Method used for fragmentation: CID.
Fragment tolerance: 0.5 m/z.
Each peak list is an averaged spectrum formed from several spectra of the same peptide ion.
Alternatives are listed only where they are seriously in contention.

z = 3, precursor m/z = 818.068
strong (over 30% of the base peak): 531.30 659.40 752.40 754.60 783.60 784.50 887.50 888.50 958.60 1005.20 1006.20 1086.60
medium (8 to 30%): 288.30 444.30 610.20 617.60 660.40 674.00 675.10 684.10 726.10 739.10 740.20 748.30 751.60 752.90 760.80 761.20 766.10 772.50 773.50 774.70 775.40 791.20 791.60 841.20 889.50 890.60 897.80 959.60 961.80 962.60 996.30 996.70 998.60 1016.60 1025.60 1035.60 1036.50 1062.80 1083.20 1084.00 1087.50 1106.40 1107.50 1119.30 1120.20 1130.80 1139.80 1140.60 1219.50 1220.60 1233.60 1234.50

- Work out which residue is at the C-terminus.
  Arginine, R.

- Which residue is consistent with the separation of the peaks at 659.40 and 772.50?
  The gap comes to 113.10. The residue that fits is leucine or isoleucine (L/I), residue mass 113.08.

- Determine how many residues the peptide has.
  Residue count: 22.

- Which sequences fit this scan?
  TNIDPHGTAQALM[Oxidation]QADLQQDLR, 99%

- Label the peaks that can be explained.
  288.30 y2+, 444.30 b4+ or y7++, 531.30 y4+, 659.40 y5+, 674.00 y11++, 684.10 b13++, 772.50 y6+, 783.60 b15++, 841.20 b16++, 887.50 y7+, 888.50 y7+ M+1, 897.80 b17++, 958.60 y8+, 959.60 y8+ M+1, 961.80 b18++, 1005.20 y18++, 1016.60 b19-H2O++, 1025.60 b19++, 1035.60 b10+, 1062.80 y19++, 1083.20 b20++, 1086.60 y9+, 1087.50 y9+ M+1, 1119.30 y20++, 1139.80 b21++, 1233.60 y10+, 1234.50 y10+ M+1

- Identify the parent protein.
  Enterobactin synthase component F (entF, P11454), residues 89 to 110.

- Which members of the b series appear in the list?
  b10, b13, b15, b16, b17, b18, b19, b20 and b21.

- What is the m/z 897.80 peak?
  Ion: b17++. m/z: 897.80. Corresponds to the first 17 residues (TNIDPHGTAQALMQADL), charge 2+.